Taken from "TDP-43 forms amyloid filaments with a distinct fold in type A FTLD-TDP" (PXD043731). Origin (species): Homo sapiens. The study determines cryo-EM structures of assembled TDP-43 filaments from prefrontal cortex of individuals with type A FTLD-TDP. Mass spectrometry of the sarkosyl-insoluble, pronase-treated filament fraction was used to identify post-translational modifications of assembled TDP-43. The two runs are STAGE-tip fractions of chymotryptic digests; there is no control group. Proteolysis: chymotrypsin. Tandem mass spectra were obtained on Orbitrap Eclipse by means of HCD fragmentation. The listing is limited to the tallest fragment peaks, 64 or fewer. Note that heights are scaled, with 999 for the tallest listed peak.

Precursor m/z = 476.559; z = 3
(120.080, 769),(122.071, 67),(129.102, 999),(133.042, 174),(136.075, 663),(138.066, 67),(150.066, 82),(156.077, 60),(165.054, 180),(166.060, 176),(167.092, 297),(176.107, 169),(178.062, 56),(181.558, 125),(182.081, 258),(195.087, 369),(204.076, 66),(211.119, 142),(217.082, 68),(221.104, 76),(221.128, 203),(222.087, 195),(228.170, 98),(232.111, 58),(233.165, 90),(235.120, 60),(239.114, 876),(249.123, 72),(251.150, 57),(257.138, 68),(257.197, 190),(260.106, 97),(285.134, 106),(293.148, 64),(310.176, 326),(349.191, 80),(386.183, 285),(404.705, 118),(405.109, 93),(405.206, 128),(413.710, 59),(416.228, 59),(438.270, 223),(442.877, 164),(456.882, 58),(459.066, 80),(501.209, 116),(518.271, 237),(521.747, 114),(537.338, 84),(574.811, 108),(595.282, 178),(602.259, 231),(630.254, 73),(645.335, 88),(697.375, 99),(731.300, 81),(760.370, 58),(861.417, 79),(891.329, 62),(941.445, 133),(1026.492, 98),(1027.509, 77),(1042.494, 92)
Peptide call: THFTDEC(cam)VKKY - very high
Mods: carbamidomethylation on C7 | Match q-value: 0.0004 | Taxon: Homo sapiens | Observed mass: 1426.655 Da | Peptide ends: one end was not made by the enzyme | Residues the ladder does not order: none
Ion assignments: b(2) at 239.114, F immonium at 120.080, Y immonium at 136.075, y(2) at 310.176, b(3) at 386.183, y(1) at 182.081, b(5) at 602.259, y(3) at 438.270, int FT-CO at 221.128, int KK at 257.197, y(9) 2+ at 595.282, C(cam) immonium at 133.042, y(10) 3+ at 442.877, a(2) at 211.119, y(7) at 941.445, y(6)-H2O 2+ at 404.705, int HFTD at 501.209, y(8) 2+ at 521.747, int HF at 285.134, y(5) at 697.375, int VK at 228.170, int C(cam)V at 260.106, int DEC(cam) at 405.109, y(8) at 1042.494, y(4) at 537.338, b(6) at 731.300, y(5) 2+ at 349.191, b(2)-H2O at 221.104, int FT at 249.123, int HF-CO at 257.138, int TD at 217.082, y(2)-NH3 at 293.148, b(7) at 891.329, y(6) 2+ at 413.710, int C(cam)V-CO at 232.111